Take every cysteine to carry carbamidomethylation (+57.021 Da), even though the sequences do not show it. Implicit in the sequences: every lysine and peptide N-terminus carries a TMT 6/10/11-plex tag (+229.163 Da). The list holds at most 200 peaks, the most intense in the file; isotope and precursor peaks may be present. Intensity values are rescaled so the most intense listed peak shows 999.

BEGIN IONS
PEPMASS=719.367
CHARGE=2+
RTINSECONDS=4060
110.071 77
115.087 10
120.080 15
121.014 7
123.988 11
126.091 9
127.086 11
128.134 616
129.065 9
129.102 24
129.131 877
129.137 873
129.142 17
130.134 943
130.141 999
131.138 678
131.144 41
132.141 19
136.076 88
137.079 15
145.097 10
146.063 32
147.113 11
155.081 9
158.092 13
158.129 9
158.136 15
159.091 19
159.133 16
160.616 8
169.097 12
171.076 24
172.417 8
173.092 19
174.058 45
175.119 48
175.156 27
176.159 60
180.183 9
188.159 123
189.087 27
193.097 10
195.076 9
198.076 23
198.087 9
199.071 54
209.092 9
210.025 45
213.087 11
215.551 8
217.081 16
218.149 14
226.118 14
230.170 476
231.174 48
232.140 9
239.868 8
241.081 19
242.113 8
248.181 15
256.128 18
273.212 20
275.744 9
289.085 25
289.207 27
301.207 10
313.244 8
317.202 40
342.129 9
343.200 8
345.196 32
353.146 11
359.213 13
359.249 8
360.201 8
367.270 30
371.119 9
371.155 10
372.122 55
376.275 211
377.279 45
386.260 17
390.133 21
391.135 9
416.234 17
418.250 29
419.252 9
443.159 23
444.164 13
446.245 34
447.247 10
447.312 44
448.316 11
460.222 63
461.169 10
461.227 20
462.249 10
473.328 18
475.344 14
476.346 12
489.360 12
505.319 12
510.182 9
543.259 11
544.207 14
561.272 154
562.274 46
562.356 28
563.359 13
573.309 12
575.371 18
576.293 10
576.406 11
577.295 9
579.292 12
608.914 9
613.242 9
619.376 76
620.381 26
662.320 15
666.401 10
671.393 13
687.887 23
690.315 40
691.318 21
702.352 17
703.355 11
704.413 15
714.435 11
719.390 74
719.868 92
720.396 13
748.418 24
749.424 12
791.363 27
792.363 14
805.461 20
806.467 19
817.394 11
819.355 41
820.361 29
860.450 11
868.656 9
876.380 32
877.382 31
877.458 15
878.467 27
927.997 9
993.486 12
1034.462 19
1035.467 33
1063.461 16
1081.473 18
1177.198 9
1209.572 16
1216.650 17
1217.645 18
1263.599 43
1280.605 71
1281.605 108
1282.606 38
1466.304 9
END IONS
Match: SEDEEGWK
Certainty: very high
Other possibilities: none
Molecular formula: C57[13C]8H98N12[15N]2O22 | Calculated monoisotopic mass: 1436.7189 Da | Cleavages seen: 7 of 7 | Species: Homo sapiens | Residues whose order the peaks leave open: none
Assigned peaks:
* 128.13 = reporter
* 129.13 = reporter
* 129.14 = reporter
* 129.14 = reporter
* 130.13 = reporter
* 130.14 = reporter
* 131.14 = reporter
* 131.14 = reporter
* 132.14 = reporter 13C
* 159.09 = immonium W
* 230.17 = cleaved tag
* 231.17 = cleaved tag 13C
* 289.21 = a_1
* 317.20 = b_1
* 359.25 = y_1-NH3
* 376.28 = y_1
* 377.28 = y_1 13C
* 418.25 = a_2
* 419.25 = a_2 13C
* 446.25 = b_2
* 447.25 = b_2 13C
* 543.26 = b_3-H2O
* 561.27 = b_3
* 562.27 = b_3 13C
* 562.36 = y_2
* 563.36 = y_2 13C
* 619.38 = y_3
* 620.38 = y_3 13C
* 662.32 = a_4
* 690.32 = b_4
* 691.32 = b_4 13C
* 748.42 = y_4
* 749.42 = y_4 13C
* 791.36 = a_5
* 792.36 = a_5 13C
* 819.36 = b_5
* 820.36 = b_5 13C
* 876.38 = b_6
* 877.38 = b_6 13C
* 877.46 = y_5

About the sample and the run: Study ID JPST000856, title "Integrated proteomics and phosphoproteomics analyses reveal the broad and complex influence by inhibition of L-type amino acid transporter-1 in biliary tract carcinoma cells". Organism of origin: Homo sapiens. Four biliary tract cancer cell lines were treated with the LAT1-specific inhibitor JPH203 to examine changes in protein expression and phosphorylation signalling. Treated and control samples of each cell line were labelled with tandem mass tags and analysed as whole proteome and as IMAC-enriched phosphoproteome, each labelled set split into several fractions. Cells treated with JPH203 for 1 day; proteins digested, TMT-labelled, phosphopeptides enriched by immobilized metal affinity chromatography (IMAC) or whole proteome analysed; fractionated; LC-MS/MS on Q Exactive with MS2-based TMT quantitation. Sample conditions: strain: KKU-100; material: biliary tract cancer cells; extract: whole proteome. Protease for the digest: trypsin. Spectrometer: Q Exactive.